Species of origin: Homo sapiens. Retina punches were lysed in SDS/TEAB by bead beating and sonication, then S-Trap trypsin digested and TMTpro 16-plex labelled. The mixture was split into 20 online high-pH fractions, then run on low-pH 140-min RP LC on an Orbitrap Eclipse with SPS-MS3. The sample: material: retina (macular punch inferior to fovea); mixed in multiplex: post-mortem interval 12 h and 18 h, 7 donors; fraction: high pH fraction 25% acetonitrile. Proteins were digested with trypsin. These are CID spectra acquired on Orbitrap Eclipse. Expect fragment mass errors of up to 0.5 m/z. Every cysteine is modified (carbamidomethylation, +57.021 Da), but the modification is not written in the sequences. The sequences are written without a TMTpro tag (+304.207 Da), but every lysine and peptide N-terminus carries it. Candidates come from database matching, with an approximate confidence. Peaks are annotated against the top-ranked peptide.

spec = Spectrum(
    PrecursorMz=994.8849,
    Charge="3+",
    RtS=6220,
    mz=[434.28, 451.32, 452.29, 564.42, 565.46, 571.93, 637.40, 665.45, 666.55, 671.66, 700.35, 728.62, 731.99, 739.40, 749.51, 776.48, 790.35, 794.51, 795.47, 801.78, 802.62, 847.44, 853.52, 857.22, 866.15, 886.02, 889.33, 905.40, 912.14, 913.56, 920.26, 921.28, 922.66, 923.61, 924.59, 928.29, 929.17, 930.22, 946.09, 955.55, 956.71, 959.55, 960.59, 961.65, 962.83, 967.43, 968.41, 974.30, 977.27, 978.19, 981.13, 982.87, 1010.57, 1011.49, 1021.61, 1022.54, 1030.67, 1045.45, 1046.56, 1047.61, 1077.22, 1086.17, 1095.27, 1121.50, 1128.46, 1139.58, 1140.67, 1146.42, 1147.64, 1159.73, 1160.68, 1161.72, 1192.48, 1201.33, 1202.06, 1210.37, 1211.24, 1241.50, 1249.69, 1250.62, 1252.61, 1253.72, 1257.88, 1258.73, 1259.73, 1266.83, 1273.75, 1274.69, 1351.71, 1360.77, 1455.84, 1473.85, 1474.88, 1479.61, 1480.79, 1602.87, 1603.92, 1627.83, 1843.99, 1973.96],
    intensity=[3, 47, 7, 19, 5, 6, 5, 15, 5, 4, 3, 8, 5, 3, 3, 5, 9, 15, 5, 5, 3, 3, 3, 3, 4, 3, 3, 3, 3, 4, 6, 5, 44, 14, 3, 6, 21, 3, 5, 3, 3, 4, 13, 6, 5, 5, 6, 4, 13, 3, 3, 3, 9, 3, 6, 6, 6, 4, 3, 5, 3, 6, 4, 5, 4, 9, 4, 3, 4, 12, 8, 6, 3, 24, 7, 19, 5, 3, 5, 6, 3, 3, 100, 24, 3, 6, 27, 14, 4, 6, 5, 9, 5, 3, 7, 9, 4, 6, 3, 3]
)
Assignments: y1 +K at 451.32; y2 +L at 564.42; y3 +T at 665.45; y4 +E at 794.51; y6 +SE at 1010.57; y7 +E at 1139.58; y8 +L at 1252.61; y13 2+ at 912.14; b4 at 790.35; b5 +G at 847.44; b6 +L at 960.59; b7 +S at 1047.61; b9 +LL at 1273.75; b10 +S at 1360.77; b11 +L at 1473.85; b12 +E at 1602.87; b13 2+ +Q at 866.15; b14 +L at 1843.99; b14 2+ at 922.66; b17 2+ +ESE at 1095.27; b18 2+ +E at 1159.73; b19 2+ +T at 1210.37; y4-H2O at 776.48; b11-H2O at 1455.84; b11-H2O 2+ at 728.62; b19-H2O 2+ at 1201.33; b20-H2O 2+ at 1257.88; y1 iso1 at 452.29; y2 iso1 at 565.46; y3 iso1 at 666.55; y4 iso1 at 795.47; b6 iso1 at 961.65; y6 iso1 at 1011.49; y7 iso1 at 1140.67; y8 iso1 at 1253.72; b9 iso1 at 1274.69; b11 iso1 at 1474.88; b12 iso1 at 1603.92
What it could be:
1. EDQLGLSLLSLEQLESEETLK | 99%
Mods: only the fixed ones; Monoisotopic mass: 2981.6306 Da; Mass error: +0.8 ppm; Matched intensity: 60%; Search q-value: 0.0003; Source protein: General transcription and DNA repair factor IIH helicase subunit XPD (ERCC2, P18074); Organism: Homo sapiens; Stretches of unproven order: E1-L4, S16-E17